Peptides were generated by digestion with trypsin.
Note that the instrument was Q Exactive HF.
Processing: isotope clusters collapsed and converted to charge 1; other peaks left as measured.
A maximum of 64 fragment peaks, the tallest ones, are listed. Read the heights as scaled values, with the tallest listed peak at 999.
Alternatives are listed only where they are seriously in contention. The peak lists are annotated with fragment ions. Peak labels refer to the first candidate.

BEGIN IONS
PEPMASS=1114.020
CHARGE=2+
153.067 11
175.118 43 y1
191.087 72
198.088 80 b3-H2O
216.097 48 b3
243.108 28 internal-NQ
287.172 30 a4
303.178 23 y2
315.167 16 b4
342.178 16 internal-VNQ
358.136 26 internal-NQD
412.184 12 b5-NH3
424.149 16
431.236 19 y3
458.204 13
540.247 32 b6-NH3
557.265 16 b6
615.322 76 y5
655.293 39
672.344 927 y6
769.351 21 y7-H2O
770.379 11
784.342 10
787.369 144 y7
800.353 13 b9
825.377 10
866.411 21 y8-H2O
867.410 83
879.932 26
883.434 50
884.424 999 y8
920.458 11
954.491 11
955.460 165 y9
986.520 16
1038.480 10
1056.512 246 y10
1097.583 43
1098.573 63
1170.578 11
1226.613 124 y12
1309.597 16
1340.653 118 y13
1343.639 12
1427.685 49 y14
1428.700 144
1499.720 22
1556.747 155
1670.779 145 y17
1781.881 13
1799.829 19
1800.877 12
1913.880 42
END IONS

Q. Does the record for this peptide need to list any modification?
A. Yes. The peptide carries the following: deamidation on N17.

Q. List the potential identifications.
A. GSAVNQDGASNGLTAPN[Deamidated]GPSQQR [high]

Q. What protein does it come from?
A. Erythronolide synthase, modules 1 and 2 (eryA4, A0ABY3YT70), residues 285 to 307; number of other genes with the same peptide: 3.

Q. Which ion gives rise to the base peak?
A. m/z 884.424 = y8; the last 8 residues (PNGPSQQR), charge 1+.